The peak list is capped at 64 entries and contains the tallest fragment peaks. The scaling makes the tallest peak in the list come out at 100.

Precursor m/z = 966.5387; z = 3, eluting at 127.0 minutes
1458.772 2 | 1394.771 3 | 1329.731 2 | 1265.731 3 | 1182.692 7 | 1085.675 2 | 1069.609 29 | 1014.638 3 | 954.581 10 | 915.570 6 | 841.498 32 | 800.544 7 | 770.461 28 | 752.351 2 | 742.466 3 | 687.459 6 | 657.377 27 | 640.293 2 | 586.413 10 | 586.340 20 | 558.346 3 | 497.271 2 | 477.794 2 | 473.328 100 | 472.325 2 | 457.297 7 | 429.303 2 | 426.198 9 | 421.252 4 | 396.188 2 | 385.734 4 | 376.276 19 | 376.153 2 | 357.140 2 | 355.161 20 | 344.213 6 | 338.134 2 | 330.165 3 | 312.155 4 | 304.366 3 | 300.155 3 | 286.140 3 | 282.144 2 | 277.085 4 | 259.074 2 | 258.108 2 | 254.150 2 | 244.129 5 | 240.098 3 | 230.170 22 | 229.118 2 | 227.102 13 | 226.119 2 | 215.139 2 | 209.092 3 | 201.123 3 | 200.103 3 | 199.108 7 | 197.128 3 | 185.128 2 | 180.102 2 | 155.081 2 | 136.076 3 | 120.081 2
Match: [+229.1629]-NLEALALDLM[+15.9949]EPEQAVDLTLPK[+229.1629]
Match probability: 0.99
Other contenders: none found
Mods: a TMT 6/10/11-plex tag on the N-terminus, oxidation on M10 and a TMT 6/10/11-plex tag on K22 | Chemical formula: C123[13C]8H219N27[15N]2O41S | Calculated mass: 2896.5873 Da | Precursor mass error: +2.4 ppm | Cleavages seen: 19 of 21 | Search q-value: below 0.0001 | Protein: X-ray repair cross-complementing protein 6 (XRCC6, P12956) | Species: Homo sapiens | Measured neutral mass: 2896.594 Da
Peak annotations:
mz,ion
473.33,y2
841.50,b6
1069.61,b8
770.46,b5
657.38,b4
230.17,cleaved tag
586.34,b3
355.16,internal PEQ
376.28,y1
227.10,internal EP
586.41,y3
954.58,b7
426.20,internal PEQA
199.11,internal EP-CO
457.30,b2
1182.69,b9
800.54,y5
687.46,y4
915.57,y6
344.21,b1
312.16,internal DLT-H2O
277.09,internal M[+15.9949]E
1265.73,b10-CH4SO
200.10,internal QA
1014.64,y7
197.13,internal LT-H2O
742.47,a5
209.09,internal EP-H2O
558.35,a3
201.12,internal LD-CO
330.17,internal DLT
1394.77,b11-CH4SO
240.10,internal EQ-H2O
300.16,internal ALD
286.14,internal AVD
259.07,internal M[+15.9949]E-H2O
229.12,internal LD
640.29,internal PEQAVD
185.13,internal AL
376.15,internal DLM[+15.9949]
258.11,internal EQ
429.30,a2
1329.73,b10
1458.77,b11
215.14,internal LT
1085.68,y8

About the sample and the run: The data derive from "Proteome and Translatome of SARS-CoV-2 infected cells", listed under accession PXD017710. Origin (species): Homo sapiens. Sample details: run type: fraction series; material: cells; fraction: 4. Proteolysis was carried out with trypsin. Spectra were recorded on Q Exactive HF using HCD fragmentation.